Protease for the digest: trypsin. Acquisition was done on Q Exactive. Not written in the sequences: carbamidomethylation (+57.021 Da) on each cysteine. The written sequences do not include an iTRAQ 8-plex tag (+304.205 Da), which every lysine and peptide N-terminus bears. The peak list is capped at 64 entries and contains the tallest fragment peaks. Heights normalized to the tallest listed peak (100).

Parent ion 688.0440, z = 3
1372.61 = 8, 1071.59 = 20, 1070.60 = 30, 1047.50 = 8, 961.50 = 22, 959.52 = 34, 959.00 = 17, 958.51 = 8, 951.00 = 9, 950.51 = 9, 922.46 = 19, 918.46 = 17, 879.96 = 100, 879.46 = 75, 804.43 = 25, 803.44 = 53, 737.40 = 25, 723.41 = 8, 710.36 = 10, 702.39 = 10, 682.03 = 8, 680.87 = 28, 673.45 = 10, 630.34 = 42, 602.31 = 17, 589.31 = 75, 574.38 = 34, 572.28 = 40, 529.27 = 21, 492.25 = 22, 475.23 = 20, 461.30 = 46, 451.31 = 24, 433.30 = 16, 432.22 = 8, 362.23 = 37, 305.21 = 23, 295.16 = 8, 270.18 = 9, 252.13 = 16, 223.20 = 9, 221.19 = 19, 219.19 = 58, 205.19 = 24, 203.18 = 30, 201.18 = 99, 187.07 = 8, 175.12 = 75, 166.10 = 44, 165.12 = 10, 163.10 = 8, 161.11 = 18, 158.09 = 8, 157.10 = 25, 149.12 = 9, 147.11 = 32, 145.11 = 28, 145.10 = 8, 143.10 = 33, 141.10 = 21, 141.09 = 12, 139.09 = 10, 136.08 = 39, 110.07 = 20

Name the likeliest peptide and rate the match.
GVLVGEREDTLPPGYR 99%

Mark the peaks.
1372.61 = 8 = y12-NH3, 1071.59 = 20 = unknown, 1070.60 = 30 = unknown, 1047.50 = 8 = y9, 961.50 = 22 = unknown, 959.52 = 34 = unknown, 959.00 = 17 = unknown, 958.51 = 8 = unknown, 951.00 = 9 = unknown, 950.51 = 9 = unknown, 922.46 = 19 = unknown, 918.46 = 17 = y8, 879.96 = 100 = unknown, 879.46 = 75 = unknown, 804.43 = 25 = unknown, 803.44 = 53 = y7, 737.40 = 25 = b11++, 723.41 = 8 = unknown, 710.36 = 10 = unknown, 702.39 = 10 = y6, 682.03 = 8 = p-H2O+++, 680.87 = 28 = b10++, 673.45 = 10 = b4, 630.34 = 42 = b9++, 602.31 = 17 = y10++, 589.31 = 75 = y5, 574.38 = 34 = b3, 572.28 = 40 = y5-NH3, 529.27 = 21 = unknown, 492.25 = 22 = y4, 475.23 = 20 = y4-NH3, 461.30 = 46 = b2, 451.31 = 24 = unknown, 433.30 = 16 = a2, 432.22 = 8 = unknown, 362.23 = 37 = b1, 305.21 = 23 = whole tag, 295.16 = 8 = y5++, 270.18 = 9 = int. LVG, 252.13 = 16 = int. PPG, 223.20 = 9 = unknown, 221.19 = 19 = unknown, 219.19 = 58 = unknown, 205.19 = 24 = unknown, 203.18 = 30 = unknown, 201.18 = 99 = unknown, 187.07 = 8 = unknown, 175.12 = 75 = y1, 166.10 = 44 = unknown, 165.12 = 10 = unknown, 163.10 = 8 = unknown, 161.11 = 18 = unknown, 158.09 = 8 = y1-NH3, 157.10 = 25 = unknown, 149.12 = 9 = unknown, 147.11 = 32 = unknown, 145.11 = 28 = unknown, 145.10 = 8 = unknown, 143.10 = 33 = unknown, 141.10 = 21 = unknown, 141.09 = 12 = unknown, 139.09 = 10 = unknown, 136.08 = 39 = immonium Y, 110.07 = 20 = unknown

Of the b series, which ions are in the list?
b1, b2, b3, b4, b9, b10 and b11.